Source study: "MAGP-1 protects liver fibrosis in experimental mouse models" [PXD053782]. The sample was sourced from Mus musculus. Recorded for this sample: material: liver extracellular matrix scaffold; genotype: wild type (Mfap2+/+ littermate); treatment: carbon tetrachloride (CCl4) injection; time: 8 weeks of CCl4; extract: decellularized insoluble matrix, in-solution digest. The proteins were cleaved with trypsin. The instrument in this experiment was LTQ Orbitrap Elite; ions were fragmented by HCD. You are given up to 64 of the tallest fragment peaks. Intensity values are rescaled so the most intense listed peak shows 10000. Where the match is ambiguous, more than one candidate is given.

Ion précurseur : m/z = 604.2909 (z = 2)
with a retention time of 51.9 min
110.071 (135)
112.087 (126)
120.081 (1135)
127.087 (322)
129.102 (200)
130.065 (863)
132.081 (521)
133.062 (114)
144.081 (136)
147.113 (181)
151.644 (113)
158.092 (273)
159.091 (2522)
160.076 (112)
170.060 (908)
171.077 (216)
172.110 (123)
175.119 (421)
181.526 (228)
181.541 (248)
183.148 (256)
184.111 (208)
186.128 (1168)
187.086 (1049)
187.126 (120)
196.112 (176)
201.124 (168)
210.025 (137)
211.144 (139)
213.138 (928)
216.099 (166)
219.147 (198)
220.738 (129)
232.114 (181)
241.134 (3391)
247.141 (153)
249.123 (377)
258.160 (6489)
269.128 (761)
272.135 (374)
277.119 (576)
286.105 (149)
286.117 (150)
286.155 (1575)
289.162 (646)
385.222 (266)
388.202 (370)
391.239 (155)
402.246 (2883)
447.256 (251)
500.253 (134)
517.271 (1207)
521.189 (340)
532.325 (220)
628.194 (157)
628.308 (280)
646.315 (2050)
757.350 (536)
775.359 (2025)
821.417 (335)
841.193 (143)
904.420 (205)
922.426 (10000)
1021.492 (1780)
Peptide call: WVFEEDIGGR [0.99]
PTMs: none
Calculated monoisotopic mass: 1206.5669 Da
Error: +0.3 ppm
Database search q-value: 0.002
Protein: Glycerol-3-phosphate dehydrogenase [NAD(+)], cytoplasmic (Gpd1, P13707)
Protein positions: 39-48
Organism: Mus musculus
Peptide ends: one end was not made by the enzyme
Order taken from the database: none
Fragment ions:
y1: 175.12
y3: 289.16
y4: 402.25
y5: 517.27
y6: 646.32
y7: 775.36
y8: 922.43
y9: 1021.49
b2: 286.16
y1-NH3: 158.09
y3-NH3: 272.14
y4-NH3: 385.22
y6-H2O: 628.31
y7-H2O: 757.35
y8-H2O: 904.42
a2: 258.16
internal FE-CO: 249.12
internal FE: 277.12
internal FEED: 521.19
imm R-NH3: 112.09
imm F: 120.08
imm W: 159.09